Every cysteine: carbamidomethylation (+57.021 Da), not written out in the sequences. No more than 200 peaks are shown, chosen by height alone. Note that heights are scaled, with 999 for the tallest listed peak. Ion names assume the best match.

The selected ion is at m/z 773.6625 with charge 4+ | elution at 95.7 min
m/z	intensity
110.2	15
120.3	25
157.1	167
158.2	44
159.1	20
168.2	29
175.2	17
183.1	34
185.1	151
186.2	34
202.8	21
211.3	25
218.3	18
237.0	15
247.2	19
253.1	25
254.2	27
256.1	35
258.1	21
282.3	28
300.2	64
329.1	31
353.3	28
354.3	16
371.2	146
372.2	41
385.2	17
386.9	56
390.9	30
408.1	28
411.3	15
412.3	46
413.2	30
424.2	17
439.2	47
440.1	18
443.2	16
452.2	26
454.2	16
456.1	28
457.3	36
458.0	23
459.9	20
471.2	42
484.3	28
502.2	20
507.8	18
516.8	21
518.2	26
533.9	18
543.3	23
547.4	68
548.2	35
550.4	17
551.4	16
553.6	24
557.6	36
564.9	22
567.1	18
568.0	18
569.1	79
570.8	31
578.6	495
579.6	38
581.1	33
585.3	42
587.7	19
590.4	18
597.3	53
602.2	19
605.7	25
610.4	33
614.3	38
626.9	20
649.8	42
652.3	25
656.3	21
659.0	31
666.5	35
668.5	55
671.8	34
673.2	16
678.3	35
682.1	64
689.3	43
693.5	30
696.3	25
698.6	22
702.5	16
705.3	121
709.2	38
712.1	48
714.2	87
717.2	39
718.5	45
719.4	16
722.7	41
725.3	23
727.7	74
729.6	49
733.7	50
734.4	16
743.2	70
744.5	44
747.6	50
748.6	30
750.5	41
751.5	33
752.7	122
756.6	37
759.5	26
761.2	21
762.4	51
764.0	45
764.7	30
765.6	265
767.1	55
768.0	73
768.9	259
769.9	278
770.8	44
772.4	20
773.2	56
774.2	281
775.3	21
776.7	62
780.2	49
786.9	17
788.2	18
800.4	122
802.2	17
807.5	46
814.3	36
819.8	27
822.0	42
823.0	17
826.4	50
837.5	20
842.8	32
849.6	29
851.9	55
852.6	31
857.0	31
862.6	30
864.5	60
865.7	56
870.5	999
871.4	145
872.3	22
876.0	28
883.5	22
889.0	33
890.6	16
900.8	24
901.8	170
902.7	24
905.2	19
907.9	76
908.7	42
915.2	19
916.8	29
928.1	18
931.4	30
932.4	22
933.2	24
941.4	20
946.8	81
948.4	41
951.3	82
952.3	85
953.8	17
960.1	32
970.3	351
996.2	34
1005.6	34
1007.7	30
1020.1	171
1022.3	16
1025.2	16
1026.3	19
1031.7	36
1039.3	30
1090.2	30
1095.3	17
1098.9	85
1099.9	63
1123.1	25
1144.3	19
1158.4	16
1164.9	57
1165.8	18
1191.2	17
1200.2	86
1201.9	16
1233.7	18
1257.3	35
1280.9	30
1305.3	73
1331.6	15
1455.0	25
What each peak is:
| m/z | ion |
|---|---|
| 578.6 | y10++ |
| 901.8 | y16++ |
| 951.3 | y17++ +V |
| 1098.9 | y20++ +SAH |
| 870.5 | y24+++ |
| 970.3 | y27+++ +ADL |
| 185.1 | b2 +AL |
| 256.1 | b3 +A |
| 371.2 | b4 +D |
| 484.3 | b5 +L |
| 765.6 | b8 +PLA |
| 768.9 | b15++ |
| 157.1 | a2 or y1-H2O |
| 800.4 | y22+++ or b23-H2O+++ |
| 372.2 | b4 isotope |
Possible sequences:
* ALADLPLAMSAHVVFTALDPERPATLSER, very high, 99%
Mods: none
Calculated mass: 3090.6172 Da
Intensity explained: 33%
Bond coverage: 10 of 28
Neutral mass: 3090.621 Da
Order not fixed by the main ion series: A1-L2, P6-A8, S10-H12, V14-F15, T16-D19, P20-R29

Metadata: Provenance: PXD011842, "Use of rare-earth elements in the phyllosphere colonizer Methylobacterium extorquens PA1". Origin (species): Methylorubrum extorquens PA1. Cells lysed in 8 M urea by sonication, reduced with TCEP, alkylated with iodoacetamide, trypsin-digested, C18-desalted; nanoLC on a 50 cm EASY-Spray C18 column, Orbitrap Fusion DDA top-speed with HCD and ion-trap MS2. The sample: strain: PA1; material: bacterial cells; setting: in planta (Arabidopsis thaliana phyllosphere). Digestion was done with trypsin. Instrument: Orbitrap Fusion (fragmentation by HCD). Fragment masses are of low resolution, good to about 0.5 m/z.